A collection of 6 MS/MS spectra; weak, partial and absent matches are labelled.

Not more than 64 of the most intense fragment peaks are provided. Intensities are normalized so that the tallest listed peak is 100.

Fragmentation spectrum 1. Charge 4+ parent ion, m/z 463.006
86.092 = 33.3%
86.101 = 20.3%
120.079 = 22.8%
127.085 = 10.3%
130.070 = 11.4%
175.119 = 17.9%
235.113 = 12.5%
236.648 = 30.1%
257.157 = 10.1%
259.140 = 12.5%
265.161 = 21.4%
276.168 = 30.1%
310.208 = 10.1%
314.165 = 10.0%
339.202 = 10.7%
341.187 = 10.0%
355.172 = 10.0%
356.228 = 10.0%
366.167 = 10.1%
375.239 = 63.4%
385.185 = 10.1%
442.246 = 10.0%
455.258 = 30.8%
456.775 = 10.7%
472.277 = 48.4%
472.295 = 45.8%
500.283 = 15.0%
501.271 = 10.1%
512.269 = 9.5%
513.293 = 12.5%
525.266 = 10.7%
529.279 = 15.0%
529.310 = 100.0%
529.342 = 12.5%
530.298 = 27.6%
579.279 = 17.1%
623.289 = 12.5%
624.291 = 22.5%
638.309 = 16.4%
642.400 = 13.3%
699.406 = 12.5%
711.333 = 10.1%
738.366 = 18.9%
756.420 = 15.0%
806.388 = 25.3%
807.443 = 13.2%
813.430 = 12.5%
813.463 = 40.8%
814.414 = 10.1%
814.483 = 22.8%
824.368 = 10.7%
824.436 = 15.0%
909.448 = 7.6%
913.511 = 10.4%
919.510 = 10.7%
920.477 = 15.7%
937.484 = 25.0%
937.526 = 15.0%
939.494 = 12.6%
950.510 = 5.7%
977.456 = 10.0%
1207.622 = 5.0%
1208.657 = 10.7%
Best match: APHNGFLSLVGGGLGPVTR (confident, 99%)
Elemental formula: C83H133N25O23 | Theoretical neutral mass: 1848.0006 Da | Cleavages seen: 10 of 18 | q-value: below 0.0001 | Organism: Homo sapiens | Precursor neutral mass: 1847.995 Da
Matched peaks:
86.092 = 33.3% "none"
86.101 = 20.3% "none"
120.079 = 22.8% "imm. F"
127.085 = 10.3% "none"
130.070 = 11.4% "none"
175.119 = 17.9% "y1"
235.113 = 12.5% "none"
236.648 = 30.1% "y4^2"
257.157 = 10.1% "none"
259.140 = 12.5% "y2-17"
265.161 = 21.4% "y5^2"
276.168 = 30.1% "y2"
310.208 = 10.1% "none"
314.165 = 10.0% "none"
339.202 = 10.7% "none"
341.187 = 10.0% "none"
355.172 = 10.0% "none"
356.228 = 10.0% "none"
366.167 = 10.1% "none"
375.239 = 63.4% "y3"
385.185 = 10.1% "none"
442.246 = 10.0% "none"
455.258 = 30.8% "y4-17"
456.775 = 10.7% "y10^2"
472.277 = 48.4% "none"
472.295 = 45.8% "y4"
500.283 = 15.0% "none"
501.271 = 10.1% "none"
512.269 = 9.5% "none"
513.293 = 12.5% "none"
525.266 = 10.7% "none"
529.279 = 15.0% "none"
529.310 = 100.0% "y5"
529.342 = 12.5% "none"
530.298 = 27.6% "none"
579.279 = 17.1% "none"
623.289 = 12.5% "none"
624.291 = 22.5% "b6"
638.309 = 16.4% "none"
642.400 = 13.3% "y6"
699.406 = 12.5% "y7"
711.333 = 10.1% "none"
738.366 = 18.9% "none"
756.420 = 15.0% "none"
806.388 = 25.3% "b8-18"
807.443 = 13.2% "none"
813.430 = 12.5% "none"
813.463 = 40.8% "y9"
814.414 = 10.1% "none"
814.483 = 22.8% "none"
824.368 = 10.7% "none"
824.436 = 15.0% "none"
909.448 = 7.6% "none"
913.511 = 10.4% "none"
919.510 = 10.7% "none"
920.477 = 15.7% "b9-17"
937.484 = 25.0% "b9"
937.526 = 15.0% "none"
939.494 = 12.6% "none"
950.510 = 5.7% "none"
977.456 = 10.0% "none"
1207.622 = 5.0% "b13"
1208.657 = 10.7% "none"

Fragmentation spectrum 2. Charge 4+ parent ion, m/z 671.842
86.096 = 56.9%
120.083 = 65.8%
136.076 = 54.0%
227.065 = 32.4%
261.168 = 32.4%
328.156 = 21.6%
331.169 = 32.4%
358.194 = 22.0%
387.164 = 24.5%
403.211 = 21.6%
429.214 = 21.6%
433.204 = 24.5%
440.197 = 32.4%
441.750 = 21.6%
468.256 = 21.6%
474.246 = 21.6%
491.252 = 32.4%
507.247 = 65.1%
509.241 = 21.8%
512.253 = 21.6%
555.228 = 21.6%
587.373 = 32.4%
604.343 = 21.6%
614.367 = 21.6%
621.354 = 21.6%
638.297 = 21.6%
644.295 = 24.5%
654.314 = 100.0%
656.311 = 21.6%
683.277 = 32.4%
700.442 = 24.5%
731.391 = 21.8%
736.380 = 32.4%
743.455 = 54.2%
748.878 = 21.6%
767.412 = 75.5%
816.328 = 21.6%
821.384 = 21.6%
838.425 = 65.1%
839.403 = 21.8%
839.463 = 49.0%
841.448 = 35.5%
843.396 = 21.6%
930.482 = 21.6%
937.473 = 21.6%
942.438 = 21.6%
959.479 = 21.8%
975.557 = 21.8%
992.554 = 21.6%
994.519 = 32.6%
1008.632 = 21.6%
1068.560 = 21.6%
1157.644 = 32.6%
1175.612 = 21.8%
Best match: ILTEFLQFYEDQYGVALFNSMR (possible, 60%)
Precursor neutral mass: 2683.339 Da
Matched peaks:
86.096 = 56.9% "imm. L/I"
120.083 = 65.8% "imm. F"
136.076 = 54.0% "imm. Y"
227.065 = 32.4% "none"
261.168 = 32.4% "none"
328.156 = 21.6% "none"
331.169 = 32.4% "none"
358.194 = 22.0% "none"
387.164 = 24.5% "none"
403.211 = 21.6% "none"
429.214 = 21.6% "none"
433.204 = 24.5% "none"
440.197 = 32.4% "none"
441.750 = 21.6% "none"
468.256 = 21.6% "none"
474.246 = 21.6% "none"
491.252 = 32.4% "int LTEF"
507.247 = 65.1% "y4"
509.241 = 21.8% "none"
512.253 = 21.6% "none"
555.228 = 21.6% "none"
587.373 = 32.4% "none"
604.343 = 21.6% "b5"
614.367 = 21.6% "none"
621.354 = 21.6% "none"
638.297 = 21.6% "none"
644.295 = 24.5% "none"
654.314 = 100.0% "y5"
656.311 = 21.6% "none"
683.277 = 32.4% "none"
700.442 = 24.5% "none"
731.391 = 21.8% "none"
736.380 = 32.4% "none"
743.455 = 54.2% "none"
748.878 = 21.6% "none"
767.412 = 75.5% "none"
816.328 = 21.6% "none"
821.384 = 21.6% "y7-17"
838.425 = 65.1% "y7"
839.403 = 21.8% "none"
839.463 = 49.0% "none"
841.448 = 35.5% "none"
843.396 = 21.6% "none"
930.482 = 21.6% "none"
937.473 = 21.6% "none"
942.438 = 21.6% "none"
959.479 = 21.8% "none"
975.557 = 21.8% "none"
992.554 = 21.6% "b8"
994.519 = 32.6% "y9"
1008.632 = 21.6% "none"
1068.560 = 21.6% "none"
1157.644 = 32.6% "none"
1175.612 = 21.8% "none"

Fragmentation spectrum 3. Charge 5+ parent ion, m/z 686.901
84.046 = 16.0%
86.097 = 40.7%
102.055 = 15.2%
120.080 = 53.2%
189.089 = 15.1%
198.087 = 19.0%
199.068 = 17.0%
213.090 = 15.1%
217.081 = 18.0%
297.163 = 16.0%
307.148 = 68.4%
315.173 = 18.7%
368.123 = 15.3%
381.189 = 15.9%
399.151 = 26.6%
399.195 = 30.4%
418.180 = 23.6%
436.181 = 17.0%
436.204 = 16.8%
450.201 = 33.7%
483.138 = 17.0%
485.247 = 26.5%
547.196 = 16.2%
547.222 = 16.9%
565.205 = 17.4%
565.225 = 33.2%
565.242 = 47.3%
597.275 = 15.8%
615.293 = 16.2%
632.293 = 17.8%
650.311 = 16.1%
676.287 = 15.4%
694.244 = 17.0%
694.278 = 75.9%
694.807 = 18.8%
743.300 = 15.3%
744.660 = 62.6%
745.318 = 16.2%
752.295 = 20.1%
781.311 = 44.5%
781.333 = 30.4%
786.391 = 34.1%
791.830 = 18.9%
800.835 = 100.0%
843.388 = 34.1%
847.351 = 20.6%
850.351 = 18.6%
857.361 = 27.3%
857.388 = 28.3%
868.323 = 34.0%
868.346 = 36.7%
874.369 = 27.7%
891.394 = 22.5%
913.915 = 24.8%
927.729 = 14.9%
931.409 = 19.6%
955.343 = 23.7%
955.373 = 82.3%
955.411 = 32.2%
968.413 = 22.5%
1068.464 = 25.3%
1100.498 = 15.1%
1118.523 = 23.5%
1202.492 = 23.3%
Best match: QSVTSFPDADAFHHQVHDDDLLSSSEEEC(cam)K (probable, 90%)
Elemental formula: C144H212N40O56S | Theoretical neutral mass: 3429.4692 Da | Cleavages seen: 10 of 29 | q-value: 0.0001 | Organism: Homo sapiens | Precursor neutral mass: 3429.469 Da
Matched peaks:
84.046 = 16.0% "imm. E-18"
86.097 = 40.7% "imm. L/I"
102.055 = 15.2% "imm. E"
120.080 = 53.2% "imm. F"
189.089 = 15.1% "none"
198.087 = 19.0% "b2-18"
199.068 = 17.0% "b2-17"
213.090 = 15.1% "none"
217.081 = 18.0% "none"
297.163 = 16.0% "b3-18"
307.148 = 68.4% "y2"
315.173 = 18.7% "b3"
368.123 = 15.3% "int HDD"
381.189 = 15.9% "none"
399.151 = 26.6% "none"
399.195 = 30.4% "b4-17"
418.180 = 23.6% "y3-18"
436.181 = 17.0% "y3"
436.204 = 16.8% "none"
450.201 = 33.7% "none"
483.138 = 17.0% "none"
485.247 = 26.5% "b5-18"
547.196 = 16.2% "none"
547.222 = 16.9% "y4-18"
565.205 = 17.4% "none"
565.225 = 33.2% "y4"
565.242 = 47.3% "none"
597.275 = 15.8% "none"
615.293 = 16.2% "none"
632.293 = 17.8% "b6-18"
650.311 = 16.1% "b6"
676.287 = 15.4% "none"
694.244 = 17.0% "none"
694.278 = 75.9% "y5"
694.807 = 18.8% "none"
743.300 = 15.3% "none"
744.660 = 62.6% "none"
745.318 = 16.2% "none"
752.295 = 20.1% "none"
781.311 = 44.5% "y6"
781.333 = 30.4% "none"
786.391 = 34.1% "none"
791.830 = 18.9% "none"
800.835 = 100.0% "none"
843.388 = 34.1% "none"
847.351 = 20.6% "none"
850.351 = 18.6% "none"
857.361 = 27.3% "none"
857.388 = 28.3% "none"
868.323 = 34.0% "none"
868.346 = 36.7% "y7"
874.369 = 27.7% "none"
891.394 = 22.5% "none"
913.915 = 24.8% "none"
927.729 = 14.9% "y24^3"
931.409 = 19.6% "none"
955.343 = 23.7% "none"
955.373 = 82.3% "y8"
955.411 = 32.2% "none"
968.413 = 22.5% "none"
1068.464 = 25.3% "y9"
1100.498 = 15.1% "none"
1118.523 = 23.5% "none"
1202.492 = 23.3% "none"

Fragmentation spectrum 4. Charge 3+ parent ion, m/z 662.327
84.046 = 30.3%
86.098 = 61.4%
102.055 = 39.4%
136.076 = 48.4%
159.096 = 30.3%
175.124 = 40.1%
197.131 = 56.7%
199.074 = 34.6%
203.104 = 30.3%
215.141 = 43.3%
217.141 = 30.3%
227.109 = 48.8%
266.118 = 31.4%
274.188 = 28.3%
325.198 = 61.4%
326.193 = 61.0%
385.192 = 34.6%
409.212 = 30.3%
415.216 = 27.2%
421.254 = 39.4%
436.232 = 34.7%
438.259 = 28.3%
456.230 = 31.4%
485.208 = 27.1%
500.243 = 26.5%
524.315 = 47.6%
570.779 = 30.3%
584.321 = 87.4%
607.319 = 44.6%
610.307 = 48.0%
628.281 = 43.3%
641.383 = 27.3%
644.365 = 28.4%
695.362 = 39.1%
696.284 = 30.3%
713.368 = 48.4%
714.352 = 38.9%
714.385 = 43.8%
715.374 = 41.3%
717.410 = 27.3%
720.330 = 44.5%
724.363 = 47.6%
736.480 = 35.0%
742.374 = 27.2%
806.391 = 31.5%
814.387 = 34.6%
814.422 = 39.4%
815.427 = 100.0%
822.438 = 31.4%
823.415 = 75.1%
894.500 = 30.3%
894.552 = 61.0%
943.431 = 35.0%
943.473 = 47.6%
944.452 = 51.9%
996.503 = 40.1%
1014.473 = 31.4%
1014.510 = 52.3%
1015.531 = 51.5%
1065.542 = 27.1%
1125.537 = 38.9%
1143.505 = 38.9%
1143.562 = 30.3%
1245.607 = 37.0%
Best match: SSEPVQLTEAETEYFVR (probable, 90%)
Elemental formula: C87H133N21O32 | Theoretical neutral mass: 1983.9426 Da | Cleavages seen: 7 of 16 | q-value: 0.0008 | Organism: Homo sapiens | Precursor neutral mass: 1983.959 Da
Matched peaks:
84.046 = 30.3% "none"
86.098 = 61.4% "imm. L/I"
102.055 = 39.4% "imm. E"
136.076 = 48.4% "imm. Y"
159.096 = 30.3% "none"
175.124 = 40.1% "none"
197.131 = 56.7% "none"
199.074 = 34.6% "none"
203.104 = 30.3% "none"
215.141 = 43.3% "none"
217.141 = 30.3% "none"
227.109 = 48.8% "none"
266.118 = 31.4% "none"
274.188 = 28.3% "y2"
325.198 = 61.4% "none"
326.193 = 61.0% "none"
385.192 = 34.6% "none"
409.212 = 30.3% "none"
415.216 = 27.2% "none"
421.254 = 39.4% "y3"
436.232 = 34.7% "none"
438.259 = 28.3% "none"
456.230 = 31.4% "none"
485.208 = 27.1% "none"
500.243 = 26.5% "b5"
524.315 = 47.6% "none"
570.779 = 30.3% "none"
584.321 = 87.4% "y4"
607.319 = 44.6% "none"
610.307 = 48.0% "none"
628.281 = 43.3% "none"
641.383 = 27.3% "none"
644.365 = 28.4% "none"
695.362 = 39.1% "y5-18"
696.284 = 30.3% "none"
713.368 = 48.4% "y5"
714.352 = 38.9% "none"
714.385 = 43.8% "none"
715.374 = 41.3% "none"
717.410 = 27.3% "none"
720.330 = 44.5% "none"
724.363 = 47.6% "b7-17"
736.480 = 35.0% "none"
742.374 = 27.2% "none"
806.391 = 31.5% "none"
814.387 = 34.6% "none"
814.422 = 39.4% "y6"
815.427 = 100.0% "none"
822.438 = 31.4% "none"
823.415 = 75.1% "none"
894.500 = 30.3% "none"
894.552 = 61.0% "none"
943.431 = 35.0% "none"
943.473 = 47.6% "none"
944.452 = 51.9% "none"
996.503 = 40.1% "none"
1014.473 = 31.4% "y8"
1014.510 = 52.3% "none"
1015.531 = 51.5% "none"
1065.542 = 27.1% "none"
1125.537 = 38.9% "y9-18"
1143.505 = 38.9% "none"
1143.562 = 30.3% "none"
1245.607 = 37.0% "none"

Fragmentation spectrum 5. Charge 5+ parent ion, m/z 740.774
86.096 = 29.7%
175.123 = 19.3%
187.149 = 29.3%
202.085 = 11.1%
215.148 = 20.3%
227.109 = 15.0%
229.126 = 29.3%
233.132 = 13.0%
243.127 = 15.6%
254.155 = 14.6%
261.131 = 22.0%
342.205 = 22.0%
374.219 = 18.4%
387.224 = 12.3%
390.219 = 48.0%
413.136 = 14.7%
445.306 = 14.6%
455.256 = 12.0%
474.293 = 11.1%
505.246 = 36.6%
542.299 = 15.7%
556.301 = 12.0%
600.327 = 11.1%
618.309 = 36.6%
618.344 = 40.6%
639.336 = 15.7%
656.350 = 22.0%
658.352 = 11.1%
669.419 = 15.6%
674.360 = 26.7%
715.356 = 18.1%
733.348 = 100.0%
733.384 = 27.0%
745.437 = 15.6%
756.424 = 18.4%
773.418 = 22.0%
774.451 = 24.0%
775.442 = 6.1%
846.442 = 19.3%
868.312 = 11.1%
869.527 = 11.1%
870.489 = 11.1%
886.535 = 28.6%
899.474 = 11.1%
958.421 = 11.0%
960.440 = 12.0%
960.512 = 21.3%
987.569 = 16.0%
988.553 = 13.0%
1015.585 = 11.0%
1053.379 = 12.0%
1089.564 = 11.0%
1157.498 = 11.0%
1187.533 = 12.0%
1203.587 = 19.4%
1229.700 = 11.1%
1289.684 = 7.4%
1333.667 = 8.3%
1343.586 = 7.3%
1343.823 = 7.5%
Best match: TLPYLVSNVIELLDVDPNDQEEDGANIDLDSQR (probable, 90%)
Elemental formula: C158H251N41O61 | Theoretical neutral mass: 3698.7799 Da | Cleavages seen: 11 of 32 | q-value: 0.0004 | Organism: Homo sapiens | Precursor neutral mass: 3698.834 Da
Matched peaks:
86.096 = 29.7% "imm. L/I"
175.123 = 19.3% "y1"
187.149 = 29.3% "a2"
202.085 = 11.1% "none"
215.148 = 20.3% "none"
227.109 = 15.0% "none"
229.126 = 29.3% "none"
233.132 = 13.0% "none"
243.127 = 15.6% "none"
254.155 = 14.6% "none"
261.131 = 22.0% "none"
342.205 = 22.0% "int VIE"
374.219 = 18.4% "none"
387.224 = 12.3% "none"
390.219 = 48.0% "y3"
413.136 = 14.7% "none"
445.306 = 14.6% "none"
455.256 = 12.0% "none"
474.293 = 11.1% "none"
505.246 = 36.6% "y4"
542.299 = 15.7% "none"
556.301 = 12.0% "none"
600.327 = 11.1% "y5-18"
618.309 = 36.6% "y5"
618.344 = 40.6% "none"
639.336 = 15.7% "none"
656.350 = 22.0% "none"
658.352 = 11.1% "none"
669.419 = 15.6% "b6-18"
674.360 = 26.7% "int PYLVSN"
715.356 = 18.1% "y6-18"
733.348 = 100.0% "y6"
733.384 = 27.0% "none"
745.437 = 15.6% "none"
756.424 = 18.4% "b7-18"
773.418 = 22.0% "none"
774.451 = 24.0% "b7"
775.442 = 6.1% "none"
846.442 = 19.3% "y7"
868.312 = 11.1% "none"
869.527 = 11.1% "none"
870.489 = 11.1% "b8-18"
886.535 = 28.6% "none"
899.474 = 11.1% "none"
958.421 = 11.0% "y17^2"
960.440 = 12.0% "none"
960.512 = 21.3% "none"
987.569 = 16.0% "b9"
988.553 = 13.0% "none"
1015.585 = 11.0% "none"
1053.379 = 12.0% "none"
1089.564 = 11.0% "none"
1157.498 = 11.0% "none"
1187.533 = 12.0% "none"
1203.587 = 19.4% "y11"
1229.700 = 11.1% "b11"
1289.684 = 7.4% "none"
1333.667 = 8.3% "none"
1343.586 = 7.3% "none"
1343.823 = 7.5% "none"

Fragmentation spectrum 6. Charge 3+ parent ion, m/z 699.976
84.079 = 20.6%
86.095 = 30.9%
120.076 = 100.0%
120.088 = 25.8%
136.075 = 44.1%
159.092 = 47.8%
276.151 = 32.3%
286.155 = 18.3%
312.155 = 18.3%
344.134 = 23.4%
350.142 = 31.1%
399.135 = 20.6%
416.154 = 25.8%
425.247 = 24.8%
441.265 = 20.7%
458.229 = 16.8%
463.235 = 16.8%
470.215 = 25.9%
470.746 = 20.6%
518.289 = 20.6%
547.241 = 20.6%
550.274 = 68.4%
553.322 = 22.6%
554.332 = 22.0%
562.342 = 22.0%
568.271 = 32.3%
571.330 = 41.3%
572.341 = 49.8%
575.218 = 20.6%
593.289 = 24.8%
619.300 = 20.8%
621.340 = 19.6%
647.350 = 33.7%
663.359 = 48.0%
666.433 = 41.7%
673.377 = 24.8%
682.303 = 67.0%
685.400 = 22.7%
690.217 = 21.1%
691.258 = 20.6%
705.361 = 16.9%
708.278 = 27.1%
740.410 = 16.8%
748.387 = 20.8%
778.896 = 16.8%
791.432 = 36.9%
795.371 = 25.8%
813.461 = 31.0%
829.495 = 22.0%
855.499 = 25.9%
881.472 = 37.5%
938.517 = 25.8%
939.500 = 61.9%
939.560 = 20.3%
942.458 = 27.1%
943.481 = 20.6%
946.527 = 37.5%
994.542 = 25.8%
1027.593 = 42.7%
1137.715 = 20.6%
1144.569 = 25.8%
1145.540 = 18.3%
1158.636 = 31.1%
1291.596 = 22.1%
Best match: EYWNDVFSDFLNEYEK (probable, 90%)
Elemental formula: C98H128N20O32 | Theoretical neutral mass: 2096.9004 Da | Cleavages seen: 5 of 15 | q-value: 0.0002 | Organism: Homo sapiens | Precursor neutral mass: 2096.906 Da
Matched peaks:
84.079 = 20.6% "none"
86.095 = 30.9% "imm. L/I"
120.076 = 100.0% "none"
120.088 = 25.8% "none"
136.075 = 44.1% "imm. Y"
159.092 = 47.8% "imm. W"
276.151 = 32.3% "y2"
286.155 = 18.3% "none"
312.155 = 18.3% "none"
344.134 = 23.4% "none"
350.142 = 31.1% "none"
399.135 = 20.6% "none"
416.154 = 25.8% "none"
425.247 = 24.8% "none"
441.265 = 20.7% "none"
458.229 = 16.8% "none"
463.235 = 16.8% "none"
470.215 = 25.9% "none"
470.746 = 20.6% "none"
518.289 = 20.6% "none"
547.241 = 20.6% "none"
550.274 = 68.4% "none"
553.322 = 22.6% "none"
554.332 = 22.0% "none"
562.342 = 22.0% "none"
568.271 = 32.3% "y4"
571.330 = 41.3% "none"
572.341 = 49.8% "none"
575.218 = 20.6% "b4-18"
593.289 = 24.8% "none"
619.300 = 20.8% "none"
621.340 = 19.6% "none"
647.350 = 33.7% "none"
663.359 = 48.0% "none"
666.433 = 41.7% "none"
673.377 = 24.8% "none"
682.303 = 67.0% "y5"
685.400 = 22.7% "none"
690.217 = 21.1% "none"
691.258 = 20.6% "none"
705.361 = 16.9% "none"
708.278 = 27.1% "none"
740.410 = 16.8% "none"
748.387 = 20.8% "none"
778.896 = 16.8% "none"
791.432 = 36.9% "none"
795.371 = 25.8% "none"
813.461 = 31.0% "none"
829.495 = 22.0% "none"
855.499 = 25.9% "none"
881.472 = 37.5% "none"
938.517 = 25.8% "none"
939.500 = 61.9% "none"
939.560 = 20.3% "none"
942.458 = 27.1% "y7"
943.481 = 20.6% "none"
946.527 = 37.5% "none"
994.542 = 25.8% "none"
1027.593 = 42.7% "none"
1137.715 = 20.6% "none"
1144.569 = 25.8% "none"
1145.540 = 18.3% "none"
1158.636 = 31.1% "none"
1291.596 = 22.1% "y10"

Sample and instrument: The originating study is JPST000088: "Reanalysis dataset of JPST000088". The sample was prepared from Homo sapiens. Enzymatic digestion was performed using trypsin. Analysis was carried out on TripleTOF 5600.